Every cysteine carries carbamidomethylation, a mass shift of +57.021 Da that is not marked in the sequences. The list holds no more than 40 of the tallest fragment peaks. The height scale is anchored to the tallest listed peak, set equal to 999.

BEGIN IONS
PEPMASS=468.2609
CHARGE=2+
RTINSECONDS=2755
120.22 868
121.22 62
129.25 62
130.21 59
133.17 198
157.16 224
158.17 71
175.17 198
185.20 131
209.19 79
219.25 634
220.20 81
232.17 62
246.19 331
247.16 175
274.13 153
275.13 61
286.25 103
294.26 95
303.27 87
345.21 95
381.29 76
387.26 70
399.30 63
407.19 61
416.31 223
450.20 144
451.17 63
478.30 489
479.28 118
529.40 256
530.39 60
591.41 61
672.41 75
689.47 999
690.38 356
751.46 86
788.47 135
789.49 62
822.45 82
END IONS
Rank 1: FVCLLQR - 99%
Chemical formula: C42H70N12O10S
Precursor error: +1.5 ppm
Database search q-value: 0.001
Precursor neutral mass: 934.507 Da
Fragment assignments: {"y1-H2O": 157.16, "y1": 175.17, "a2": 219.25, "b2": 247.16, "y2-NH3": 286.25, "y2": 303.27, "y5++": 345.21, "y3-NH3": 399.30, "b3": 407.19, "y3": 416.31, "y4": 529.40, "y4 M+1": 530.39, "y5-NH3": 672.41, "y5": 689.47, "y5 M+1": 690.38, "y6": 788.47, "y6 M+1": 789.49}

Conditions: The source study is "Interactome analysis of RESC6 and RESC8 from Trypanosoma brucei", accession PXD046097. Species sampled: Trypanosoma brucei. Biotin labelling (100 µM, 20 min), mitochondrial isolation, streptavidin bead pulldown, SDS-aided on-bead precipitation and trypsin digestion; nano-LC on a 65 cm CSH C18 column, Orbitrap Fusion Lumos, DDA with HCD and ion trap MS2. Conditions of this sample: strain: procyclic form 29-13; material: mitochondrial extract; extract: streptavidin pulldown of biotinylated proteins; genotype: RESC6-TurboID, RESC14 RNAi. Protease used: trypsin. The instrument in this experiment was Orbitrap Fusion Lumos; ions were fragmented by HCD. The fragment scans are low resolution (about ±0.5 m/z).